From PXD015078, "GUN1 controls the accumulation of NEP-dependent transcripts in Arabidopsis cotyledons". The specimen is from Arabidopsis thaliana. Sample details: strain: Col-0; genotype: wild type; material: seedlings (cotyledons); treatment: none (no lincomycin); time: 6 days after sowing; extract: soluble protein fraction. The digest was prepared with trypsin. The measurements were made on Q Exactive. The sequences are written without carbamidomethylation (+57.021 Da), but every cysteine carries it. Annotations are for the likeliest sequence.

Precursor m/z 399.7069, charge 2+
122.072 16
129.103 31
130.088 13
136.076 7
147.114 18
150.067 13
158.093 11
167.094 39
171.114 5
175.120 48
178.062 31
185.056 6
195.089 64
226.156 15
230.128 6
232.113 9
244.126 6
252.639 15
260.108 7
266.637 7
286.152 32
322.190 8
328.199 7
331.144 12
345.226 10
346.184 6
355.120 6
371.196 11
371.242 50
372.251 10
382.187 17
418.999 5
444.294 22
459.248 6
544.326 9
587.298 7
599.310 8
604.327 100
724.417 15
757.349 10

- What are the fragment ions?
  158.093 = y1-NH3; 167.094 = a2; 171.114 = internal-VA; 175.120 = y1; 195.089 = b2; 232.113 = internal-CV-CO; 260.108 = internal-CV; 328.199 = y3-NH3; 331.144 = internal-CVA; 345.226 = y3; 355.120 = b3; 371.196 = y6^2+; 444.294 = y4; 587.298 = y5-NH3; 604.327 = y5

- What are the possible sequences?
  GHCVAVR (99%)

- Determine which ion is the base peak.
  You are looking at y5 at m/z 604.327, which corresponds to the last 5 residues (CVAVR), charge 1+.

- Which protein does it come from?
  Acetyl-CoA carboxylase 1 (ACC1, Q38970), residues 428 to 434 (other genes whose proteins hold it: 8).

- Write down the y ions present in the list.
  y1, y3, y4, y5 and y6.

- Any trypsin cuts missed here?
  Zero.